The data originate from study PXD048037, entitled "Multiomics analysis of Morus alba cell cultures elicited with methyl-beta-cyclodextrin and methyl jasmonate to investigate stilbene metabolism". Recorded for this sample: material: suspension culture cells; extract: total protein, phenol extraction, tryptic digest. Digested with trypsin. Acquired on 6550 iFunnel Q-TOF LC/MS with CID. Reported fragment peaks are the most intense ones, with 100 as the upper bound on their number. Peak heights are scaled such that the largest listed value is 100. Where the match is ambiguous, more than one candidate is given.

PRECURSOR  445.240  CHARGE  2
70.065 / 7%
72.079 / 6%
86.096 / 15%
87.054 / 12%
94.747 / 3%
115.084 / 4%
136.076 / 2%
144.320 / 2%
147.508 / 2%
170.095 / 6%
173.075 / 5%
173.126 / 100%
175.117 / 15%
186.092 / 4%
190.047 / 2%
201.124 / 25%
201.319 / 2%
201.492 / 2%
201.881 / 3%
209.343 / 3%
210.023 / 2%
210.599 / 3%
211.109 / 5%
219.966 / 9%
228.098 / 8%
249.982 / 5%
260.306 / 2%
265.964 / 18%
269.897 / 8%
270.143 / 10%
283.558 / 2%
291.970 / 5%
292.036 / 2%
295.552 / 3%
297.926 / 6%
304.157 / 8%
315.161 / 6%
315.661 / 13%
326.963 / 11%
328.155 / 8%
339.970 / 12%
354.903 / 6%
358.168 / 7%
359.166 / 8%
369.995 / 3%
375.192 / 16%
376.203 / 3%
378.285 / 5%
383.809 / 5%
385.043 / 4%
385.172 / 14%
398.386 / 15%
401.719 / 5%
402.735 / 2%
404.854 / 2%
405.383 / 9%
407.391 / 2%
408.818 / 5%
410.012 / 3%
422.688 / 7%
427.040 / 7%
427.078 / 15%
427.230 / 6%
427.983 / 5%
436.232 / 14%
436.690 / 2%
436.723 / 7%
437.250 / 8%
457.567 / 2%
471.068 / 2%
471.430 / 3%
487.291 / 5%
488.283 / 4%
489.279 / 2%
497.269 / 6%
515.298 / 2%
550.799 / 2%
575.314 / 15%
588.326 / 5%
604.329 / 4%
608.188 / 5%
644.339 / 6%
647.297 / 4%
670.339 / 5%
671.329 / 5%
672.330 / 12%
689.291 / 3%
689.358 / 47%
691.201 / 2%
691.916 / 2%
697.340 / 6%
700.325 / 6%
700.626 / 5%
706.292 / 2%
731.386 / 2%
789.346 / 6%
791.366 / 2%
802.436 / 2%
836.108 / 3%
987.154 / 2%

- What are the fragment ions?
  86.096 imm L/I, 87.054 imm N, 173.126 a2, 175.117 y1, 201.124 b2, 304.157 y2, 315.161 b3, 358.168 y3-NH3, 375.192 y3, 385.172 b4-NH3, 401.719 y7 2+, 436.232 parent-H2O 2+, 436.723 parent-NH3 2+, 488.283 y4, 497.269 b5-H2O, 575.314 y5, 671.329 y6-H2O, 672.330 y6-NH3, 689.358 y6, 697.340 b7-H2O, 802.436 y7

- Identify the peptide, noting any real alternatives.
  SLNSIAER
Estimated confidence: firm, 99%

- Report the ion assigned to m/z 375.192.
  The peak at m/z 375.192 belongs to y3, i.e. the last 3 residues (AER), charge 1+.

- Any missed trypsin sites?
  Count: 0.